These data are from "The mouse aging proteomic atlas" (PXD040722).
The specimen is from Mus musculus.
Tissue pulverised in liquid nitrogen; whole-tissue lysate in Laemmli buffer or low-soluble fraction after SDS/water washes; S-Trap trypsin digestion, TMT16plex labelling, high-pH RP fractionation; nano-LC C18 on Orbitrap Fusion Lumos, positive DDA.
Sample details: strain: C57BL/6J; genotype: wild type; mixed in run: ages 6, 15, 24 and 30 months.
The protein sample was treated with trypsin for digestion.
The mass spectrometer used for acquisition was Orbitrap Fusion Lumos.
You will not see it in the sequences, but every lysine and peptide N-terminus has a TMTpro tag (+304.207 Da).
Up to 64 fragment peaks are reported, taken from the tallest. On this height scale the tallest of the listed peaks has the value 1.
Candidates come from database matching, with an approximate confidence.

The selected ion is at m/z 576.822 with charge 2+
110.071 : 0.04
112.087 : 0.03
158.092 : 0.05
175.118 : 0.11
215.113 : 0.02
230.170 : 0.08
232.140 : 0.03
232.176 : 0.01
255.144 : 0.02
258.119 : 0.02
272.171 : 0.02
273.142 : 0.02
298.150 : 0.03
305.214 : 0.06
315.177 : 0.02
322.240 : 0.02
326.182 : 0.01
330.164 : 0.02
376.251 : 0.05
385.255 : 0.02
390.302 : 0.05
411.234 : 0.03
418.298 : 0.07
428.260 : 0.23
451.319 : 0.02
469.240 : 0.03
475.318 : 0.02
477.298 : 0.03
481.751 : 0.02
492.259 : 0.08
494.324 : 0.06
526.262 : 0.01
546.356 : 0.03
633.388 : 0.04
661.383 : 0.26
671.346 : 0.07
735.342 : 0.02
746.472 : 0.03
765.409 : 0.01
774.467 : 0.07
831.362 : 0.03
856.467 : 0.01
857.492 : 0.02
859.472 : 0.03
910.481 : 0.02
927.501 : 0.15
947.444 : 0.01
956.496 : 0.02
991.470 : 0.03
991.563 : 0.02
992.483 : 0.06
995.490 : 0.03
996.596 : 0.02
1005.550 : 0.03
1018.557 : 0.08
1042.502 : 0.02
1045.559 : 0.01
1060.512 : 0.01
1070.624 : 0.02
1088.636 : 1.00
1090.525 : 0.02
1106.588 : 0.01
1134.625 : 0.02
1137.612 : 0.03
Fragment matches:
* 175.12 = y1 +R
* 232.14 = y2 +G
* 492.26 = y4 +LM[Oxidation]
* 735.34 = y7 +GAD
* 418.30 = b1 +L
* 475.32 = b2 +G
* 546.36 = b3 +A
* 661.38 = b4 +D
* 774.47 = b5 +L
* 158.09 = y1-NH3
* 215.11 = y2-NH3
* 315.18 = y3-CH4SO
* 428.26 = y4-CH4SO
* 671.35 = y7-CH4SO
* 390.30 = a1
* 633.39 = a4
* 746.47 = a5
* 112.09 = imm R-NH3
* 305.21 = tag ion
Peptide: LGADLM[Oxidation]GR
Chance of being right: 99%
Next best: -
Modified residues: oxidation on M6
Calculated mass: 1151.6293 Da
Matched intensity: 36%
From protein: Adhesion G protein-coupled receptor L2 (Adgrl2, Q8JZZ7)
Position in protein: 740-747
Neutral mass: 1151.629 Da